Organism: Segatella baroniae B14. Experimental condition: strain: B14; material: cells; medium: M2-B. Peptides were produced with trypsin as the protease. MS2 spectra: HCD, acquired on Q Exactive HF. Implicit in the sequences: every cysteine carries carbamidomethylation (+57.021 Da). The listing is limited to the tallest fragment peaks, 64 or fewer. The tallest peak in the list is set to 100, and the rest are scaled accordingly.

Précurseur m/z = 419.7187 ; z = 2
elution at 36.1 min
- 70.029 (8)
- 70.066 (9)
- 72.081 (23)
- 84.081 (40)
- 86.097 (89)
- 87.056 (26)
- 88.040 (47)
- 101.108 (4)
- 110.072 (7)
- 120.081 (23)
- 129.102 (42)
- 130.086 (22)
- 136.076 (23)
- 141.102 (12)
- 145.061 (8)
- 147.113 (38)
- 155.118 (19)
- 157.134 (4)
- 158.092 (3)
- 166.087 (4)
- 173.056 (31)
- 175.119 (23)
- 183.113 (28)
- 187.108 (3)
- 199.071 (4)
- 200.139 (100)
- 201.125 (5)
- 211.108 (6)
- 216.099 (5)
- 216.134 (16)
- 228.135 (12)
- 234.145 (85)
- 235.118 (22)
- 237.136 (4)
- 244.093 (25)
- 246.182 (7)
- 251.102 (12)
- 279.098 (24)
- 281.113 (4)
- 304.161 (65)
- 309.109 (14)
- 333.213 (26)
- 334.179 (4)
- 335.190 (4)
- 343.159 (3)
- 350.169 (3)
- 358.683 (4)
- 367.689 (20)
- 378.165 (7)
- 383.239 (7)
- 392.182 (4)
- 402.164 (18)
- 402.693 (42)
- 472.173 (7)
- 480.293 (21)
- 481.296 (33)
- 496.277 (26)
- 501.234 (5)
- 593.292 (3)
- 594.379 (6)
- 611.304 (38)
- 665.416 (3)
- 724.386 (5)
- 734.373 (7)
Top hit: NLDYVSK
Posterior probability: 99%
Runners-up: none
Calculated mass: 837.4232 Da | Precursor mass error: -0.5 ppm | Intensity explained: 59% | Observed mass: 837.423 Da | Order not shown by the fragments: none
Annotation:
72.081	Imm-V
84.081	Imm-K-NH3
86.097	Imm-L/I
87.056	a1
88.040	Imm-D
101.108	Imm-K
129.102	y1-H2O
130.086	y1-NH3
136.076	Imm-Y
147.113	y1
187.108	internal-VS
200.139	a2
211.108	b2-NH3
216.134	y2-H2O
228.135	b2
234.145	y2
251.102	internal-DY-CO
279.098	internal-DY
333.213	y3
343.159	b3
350.169	internal-YVS
378.165	internal-DYV
392.182	internal-LDY
496.277	y4
593.292	y5-H2O
611.304	y5
724.386	y6